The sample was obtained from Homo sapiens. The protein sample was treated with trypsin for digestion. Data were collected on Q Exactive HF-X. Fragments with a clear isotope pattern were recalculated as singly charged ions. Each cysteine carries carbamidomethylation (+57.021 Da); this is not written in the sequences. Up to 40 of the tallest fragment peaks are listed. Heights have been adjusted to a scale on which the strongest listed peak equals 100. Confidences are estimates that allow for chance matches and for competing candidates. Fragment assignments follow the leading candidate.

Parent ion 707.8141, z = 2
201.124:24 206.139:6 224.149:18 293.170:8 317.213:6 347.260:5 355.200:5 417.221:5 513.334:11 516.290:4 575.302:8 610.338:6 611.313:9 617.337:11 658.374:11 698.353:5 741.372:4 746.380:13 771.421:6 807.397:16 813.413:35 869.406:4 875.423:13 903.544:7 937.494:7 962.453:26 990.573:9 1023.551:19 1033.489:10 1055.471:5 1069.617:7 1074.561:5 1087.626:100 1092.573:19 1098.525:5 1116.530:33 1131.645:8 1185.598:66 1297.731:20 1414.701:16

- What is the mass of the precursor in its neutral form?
  M = (m/z − 1.00728) × 2 = 1413.614 Da.

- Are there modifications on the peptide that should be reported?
  Yes, list phosphorylation on T3.

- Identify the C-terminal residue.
  Residue: arginine (R).

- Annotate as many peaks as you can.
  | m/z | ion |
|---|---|
| 201.124 | b2+ |
| 355.200 | b4-H3PO4+ |
| 417.221 | y3+ |
| 516.290 | y4+ |
| 617.337 | y5+ |
| 746.380 | y6+ |
| 875.423 | y7+ |
| 962.453 | y8+ |
| 1033.489 | y9+ |
| 1116.530 | y10-H3PO4+ |

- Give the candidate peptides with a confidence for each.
  LST(+79.97)ASEETVQNR (98%)

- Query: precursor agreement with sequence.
  The deviation from the calculated m/z of 707.8141 is 0.0 ppm.